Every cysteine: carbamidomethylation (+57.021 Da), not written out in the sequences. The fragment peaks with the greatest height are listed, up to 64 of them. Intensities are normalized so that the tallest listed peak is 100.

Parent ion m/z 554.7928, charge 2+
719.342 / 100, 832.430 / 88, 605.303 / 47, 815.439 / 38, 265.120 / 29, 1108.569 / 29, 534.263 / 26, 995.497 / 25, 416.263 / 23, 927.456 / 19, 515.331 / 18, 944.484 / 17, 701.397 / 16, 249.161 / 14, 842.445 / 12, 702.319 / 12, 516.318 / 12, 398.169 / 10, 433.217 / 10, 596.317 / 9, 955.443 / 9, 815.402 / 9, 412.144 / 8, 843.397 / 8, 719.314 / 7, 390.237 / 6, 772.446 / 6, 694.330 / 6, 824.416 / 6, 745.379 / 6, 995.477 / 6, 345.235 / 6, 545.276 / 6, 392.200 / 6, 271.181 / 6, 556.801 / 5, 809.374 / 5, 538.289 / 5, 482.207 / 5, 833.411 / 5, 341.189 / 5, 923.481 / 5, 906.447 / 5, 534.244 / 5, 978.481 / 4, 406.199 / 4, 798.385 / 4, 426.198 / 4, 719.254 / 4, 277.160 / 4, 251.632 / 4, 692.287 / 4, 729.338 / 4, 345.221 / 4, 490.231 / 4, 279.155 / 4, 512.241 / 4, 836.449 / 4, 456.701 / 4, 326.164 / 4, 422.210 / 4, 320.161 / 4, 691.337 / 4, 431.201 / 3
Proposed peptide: IYLNATSGNR
Certainty: 0.99
Modified residues: none
Chemical formula: C47H77N15O16
Calculated mass: 1107.5673 Da
Precursor error: +3.4 ppm
Bonds covered: 6 of 9
Measured neutral mass: 1107.571 Da
Assignments:
719.342 / 100 [y7], 832.430 / 88 [y8], 605.303 / 47 [y6], 815.439 / 38 [unassigned], 265.120 / 29 [unassigned], 1108.569 / 29 [unassigned], 534.263 / 26 [y5], 995.497 / 25 [y9], 416.263 / 23 [unassigned], 927.456 / 19 [unassigned], 515.331 / 18 [unassigned], 944.484 / 17 [unassigned], 701.397 / 16 [unassigned], 249.161 / 14 [a2], 842.445 / 12 [unassigned], 702.319 / 12 [y7-NH3], 516.318 / 12 [unassigned], 398.169 / 10 [unassigned], 433.217 / 10 [y4], 596.317 / 9 [unassigned], 955.443 / 9 [unassigned], 815.402 / 9 [y8-NH3], 412.144 / 8 [unassigned], 843.397 / 8 [unassigned], 719.314 / 7 [unassigned], 390.237 / 6 [b3], 772.446 / 6 [unassigned], 694.330 / 6 [unassigned], 824.416 / 6 [unassigned], 745.379 / 6 [b7-H2O], 995.477 / 6 [unassigned], 345.235 / 6 [unassigned], 545.276 / 6 [unassigned], 392.200 / 6 [unassigned], 271.181 / 6 [unassigned], 556.801 / 5 [unassigned], 809.374 / 5 [unassigned], 538.289 / 5 [unassigned], 482.207 / 5 [unassigned], 833.411 / 5 [unassigned], 341.189 / 5 [unassigned], 923.481 / 5 [unassigned], 906.447 / 5 [unassigned], 534.244 / 5 [unassigned], 978.481 / 4 [y9-NH3], 406.199 / 4 [unassigned], 798.385 / 4 [unassigned], 426.198 / 4 [unassigned], 719.254 / 4 [unassigned], 277.160 / 4 [b2], 251.632 / 4 [unassigned], 692.287 / 4 [unassigned], 729.338 / 4 [unassigned], 345.221 / 4 [unassigned], 490.231 / 4 [unassigned], 279.155 / 4 [unassigned], 512.241 / 4 [unassigned], 836.449 / 4 [unassigned], 456.701 / 4 [unassigned], 326.164 / 4 [unassigned], 422.210 / 4 [unassigned], 320.161 / 4 [unassigned], 691.337 / 4 [unassigned], 431.201 / 3 [unassigned]

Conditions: The proteins were cleaved with trypsin. MS/MS acquired on timsTOF Pro.